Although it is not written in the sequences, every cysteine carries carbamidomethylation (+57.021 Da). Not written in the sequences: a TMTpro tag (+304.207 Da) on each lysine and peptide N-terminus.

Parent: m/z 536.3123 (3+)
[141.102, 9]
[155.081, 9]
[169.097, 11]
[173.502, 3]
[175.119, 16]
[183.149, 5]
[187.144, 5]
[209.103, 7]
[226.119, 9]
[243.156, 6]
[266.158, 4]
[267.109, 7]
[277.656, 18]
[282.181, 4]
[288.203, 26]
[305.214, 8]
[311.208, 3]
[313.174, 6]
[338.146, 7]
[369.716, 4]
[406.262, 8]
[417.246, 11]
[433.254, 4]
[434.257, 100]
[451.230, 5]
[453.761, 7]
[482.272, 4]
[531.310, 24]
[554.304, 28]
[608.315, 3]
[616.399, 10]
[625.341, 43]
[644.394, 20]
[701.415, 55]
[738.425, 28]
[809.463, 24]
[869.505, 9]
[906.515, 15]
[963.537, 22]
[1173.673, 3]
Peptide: EPLGPALAHELR
ID confidence: 99%
Mods: only the fixed ones; Theoretical neutral mass: 1605.9163 Da; Precursor error: -0.8 ppm; Share of listed intensity explained: 95%; Bonds covered: 11 of 11; From protein: Methanethiol oxidase (Selenbp1, Q8VIF7); Protein's organism: Rattus norvegicus; Neutral mass: 1605.915 Da
Labelled peaks: y1 (175.119) | y2 (288.203) | y3 (417.246) | y4 (554.304) | y4²⁺ (277.656) | y5 (625.341) | y5²⁺ (313.174) | y6 (738.425) | y6²⁺ (369.716) | y7 (809.463) | y8 (906.515) | y8²⁺ (453.761) | y9 (963.537) | y9²⁺ (482.272) | y11 (1173.673) | b1 (434.257) | b2 (531.310) | b3 (644.394) | b4 (701.415) | b6 (869.505) | y5-NH3 (608.315) | a1 (406.262) | a3 (616.399) | internal-PA-CO (141.102) | internal-GP (155.081) | internal-PA (169.097) | internal-AH (209.103) | internal-GPA (226.119) | internal-HE (267.109) | internal-PAL (282.181) | internal-AHE (338.146) | internal-LAHE (451.230) | tag ion (305.214)

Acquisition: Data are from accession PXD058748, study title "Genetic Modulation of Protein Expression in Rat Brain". The biological source of the sample is Rattus norvegicus. Recorded for this sample: material: whole brain. Peptides were produced with trypsin as the protease. The spectra come from Orbitrap Fusion, and fragmentation was by HCD.